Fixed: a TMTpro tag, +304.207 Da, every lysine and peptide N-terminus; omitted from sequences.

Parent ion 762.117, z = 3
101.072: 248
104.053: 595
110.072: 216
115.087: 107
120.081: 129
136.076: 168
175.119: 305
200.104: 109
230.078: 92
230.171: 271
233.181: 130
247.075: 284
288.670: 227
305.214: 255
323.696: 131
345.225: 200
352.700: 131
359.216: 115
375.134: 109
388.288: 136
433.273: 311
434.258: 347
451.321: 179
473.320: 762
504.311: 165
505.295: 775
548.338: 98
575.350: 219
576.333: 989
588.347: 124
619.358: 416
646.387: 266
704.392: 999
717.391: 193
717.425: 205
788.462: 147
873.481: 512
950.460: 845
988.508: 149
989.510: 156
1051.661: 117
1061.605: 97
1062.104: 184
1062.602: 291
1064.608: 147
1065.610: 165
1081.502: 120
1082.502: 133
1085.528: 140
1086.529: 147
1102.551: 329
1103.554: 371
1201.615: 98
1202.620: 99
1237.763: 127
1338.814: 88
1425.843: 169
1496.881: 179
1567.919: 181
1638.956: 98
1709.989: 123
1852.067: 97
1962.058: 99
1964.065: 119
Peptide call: QAAAAAASTSVKPIFSR
Estimated probability: 99%
Matched intensity: 25%
Measured neutral mass: 2283.329 Da
Fragment ions: 175.119 (y1+), 619.358 (y5+), 1051.661 (y6+), 1237.763 (y8+), 1338.814 (y9+), 1425.843 (y10+), 1496.881 (y11+), 1567.919 (y12+), 1638.956 (y13+), 1709.989 (y14+), 1852.067 (y16+), 433.273 (b1+), 504.311 (b2+), 575.350 (b3+), 646.387 (b4+), 717.425 (b5+), 788.462 (b6+), 101.072 (imm(Q)), 120.081 (imm(F)), 305.214 (tag ion)

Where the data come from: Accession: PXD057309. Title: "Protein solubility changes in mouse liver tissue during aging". This sample is of Mus musculus origin. Liver fractions run on short gels, in-gel trypsin digestion, TMT 18-plex labelling, pooled, basic pH reverse-phase offline fractionation, nano C18 acidic LC-MS/MS (90 min) in data-dependent HCD mode. The proteins had been digested by trypsin. Note that the data were acquired on Orbitrap Exploris 480 with HCD fragmentation.